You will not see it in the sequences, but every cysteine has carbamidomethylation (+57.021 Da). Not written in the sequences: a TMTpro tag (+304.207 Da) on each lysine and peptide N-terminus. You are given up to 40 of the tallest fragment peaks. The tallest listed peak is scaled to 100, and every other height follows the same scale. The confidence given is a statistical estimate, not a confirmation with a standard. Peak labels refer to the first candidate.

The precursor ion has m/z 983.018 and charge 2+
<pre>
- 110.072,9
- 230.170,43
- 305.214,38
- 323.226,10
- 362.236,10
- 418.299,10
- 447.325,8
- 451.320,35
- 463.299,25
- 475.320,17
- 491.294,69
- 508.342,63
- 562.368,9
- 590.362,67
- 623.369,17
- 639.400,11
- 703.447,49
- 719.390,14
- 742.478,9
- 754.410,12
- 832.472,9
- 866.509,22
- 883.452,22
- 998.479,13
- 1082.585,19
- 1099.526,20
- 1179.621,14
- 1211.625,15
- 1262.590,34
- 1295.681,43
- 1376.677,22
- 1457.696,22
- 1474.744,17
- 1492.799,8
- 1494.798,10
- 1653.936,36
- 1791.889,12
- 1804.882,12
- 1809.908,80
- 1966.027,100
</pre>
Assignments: y(1) +K at 451.320 | y(2) +G at 508.342 | y(3) +N(+0.98) at 623.369 | y(4) +M at 754.410 | y(5) +E at 883.452 | y(6) +D at 998.479 | y(7) +T at 1099.526 | y(8) +Y at 1262.590 | y(10) +VI at 1474.744 | b(1) +W at 491.294 | b(2) +V at 590.362 | b(3) +I at 703.447 | b(4) +Y at 866.509 | b(6) +TD at 1082.585 | b(7) +E at 1211.625 | b(9) +MN(+0.98) at 1457.696 | a(1) at 463.299 | a(2) at 562.368 | tag ion at 305.214
Hits:
* WVIYTDEMN(+0.98)GK | 0.99
Elemental formula: C77[13C]14H139N15[15N]4O26S
Calculated mass: 1964.0210 Da
Matched intensity: 54%
Bonds covered: 10 of 10
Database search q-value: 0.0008
Source protein: NADH dehydrogenase [ubiquinone] 1 alpha subcomplex subunit 12 (NDUFA12, A0A9F5MPC8)
Organism: Python bivittatus
Precursor neutral mass: 1964.021 Da
Order not fixed by the main ion series: none

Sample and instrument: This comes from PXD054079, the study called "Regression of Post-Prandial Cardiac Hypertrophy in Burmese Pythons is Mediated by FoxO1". The sample was obtained from Python bivittatus. Experimental condition: material: heart ventricle tissue; mixed: pooled feeding timepoints (TMT multiplex). Peptides were generated by digestion with trypsin. The spectra were recorded on Q Exactive HF-X. Where isotope peaks gave a fragment's charge, it was converted to its singly charged m/z.